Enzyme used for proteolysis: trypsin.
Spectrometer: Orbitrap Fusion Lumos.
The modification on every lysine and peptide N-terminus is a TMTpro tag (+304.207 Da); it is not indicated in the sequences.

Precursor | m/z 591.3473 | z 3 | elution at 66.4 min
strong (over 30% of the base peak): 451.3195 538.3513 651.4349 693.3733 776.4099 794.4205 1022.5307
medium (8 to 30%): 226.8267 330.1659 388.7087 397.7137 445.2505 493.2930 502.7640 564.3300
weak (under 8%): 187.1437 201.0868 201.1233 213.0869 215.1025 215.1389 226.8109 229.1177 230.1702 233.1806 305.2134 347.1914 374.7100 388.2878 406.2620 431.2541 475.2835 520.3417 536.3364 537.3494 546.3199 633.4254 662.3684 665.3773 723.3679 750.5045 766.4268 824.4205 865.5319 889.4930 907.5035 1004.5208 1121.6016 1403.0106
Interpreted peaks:
* 538.3513 = y2
* 693.3733 = b4
* 794.4205 = b5
* 1022.5307 = b7
* 651.4349 = y3
* 451.3195 = y1
* 776.4099 = b5-H2O
* 564.3300 = b3
* 330.1659 = internal TID
* 493.2930 = b2
* 865.5319 = y5
* 187.1437 = internal TI-CO
* 406.2620 = b1
* 750.5045 = y4
* 305.2134 = cleaved tag
* 229.1177 = internal ID
* 215.1389 = internal TI
* 520.3417 = y2-H2O
* 665.3773 = a4
* 475.2835 = b2-H2O
* 536.3364 = a3
* 546.3199 = b3-H2O
* 633.4254 = y3-H2O
* 907.5035 = b6
* 215.1025 = internal DV
* 201.1233 = internal LS
* 1121.6016 = b8
* 766.4268 = a5
* 889.4930 = b6-H2O
* 1004.5208 = b7-H2O
* 201.0868 = internal AE
Putative peptide: TSAETIDVLSK (0.99)
PTMs: only the fixed ones; Theoretical neutral mass: 1771.0224 Da; Precursor error: -1.3 ppm; Explained intensity: 82%; Bond coverage: 10 of 10; Protein: Transcription factor CBF/NF-Y/archaeal histone domain-containing protein (Bd0055, Q6MRM1); Location: 23-33; Protein's organism: Bdellovibrio bacteriovorus; Precursor neutral mass: 1771.020 Da; Specificity: one end was not made by the enzyme